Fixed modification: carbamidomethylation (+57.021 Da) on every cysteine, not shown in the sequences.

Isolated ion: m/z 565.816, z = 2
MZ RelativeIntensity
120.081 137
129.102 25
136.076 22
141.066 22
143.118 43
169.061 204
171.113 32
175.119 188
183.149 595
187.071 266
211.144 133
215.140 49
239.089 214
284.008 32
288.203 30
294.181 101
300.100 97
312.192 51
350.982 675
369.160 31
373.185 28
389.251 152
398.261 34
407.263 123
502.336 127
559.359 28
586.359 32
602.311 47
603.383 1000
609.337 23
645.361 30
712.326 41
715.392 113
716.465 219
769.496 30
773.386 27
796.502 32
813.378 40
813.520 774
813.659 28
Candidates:
1. EGMPITLTIR, 99%
PTMs: none
Monoisotopic mass: 1129.6165 Da
Intensity explained: 71%
Protein: 1-phosphatidylinositol 4,5-bisphosphate phosphodiesterase zeta-1 (PLCZ1, Q86YW0)
Position in protein: 478-487
Organism: Homo sapiens
Precursor neutral mass: 1129.617 Da
Explained peaks: 603.38 -> y5 | 813.52 -> y7 | 183.15 -> int. PI-CO | 187.07 -> b2 | 716.47 -> y6 | 169.06 -> b2-H2O | 175.12 -> y1 | 389.25 -> y3 | 211.14 -> int. PI | 502.34 -> y4 | 407.26 -> y7++ | 294.18 -> int. PIT-H2O | 300.10 -> b3-H2O | 312.19 -> int. PIT | 215.14 -> int. IT | 398.26 -> y7-H2O++ | 586.36 -> y5-NH3 | 288.20 -> y2

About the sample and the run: Biological source: Homo sapiens. Protein digestion was performed with trypsin. Fragmentation used: HCD.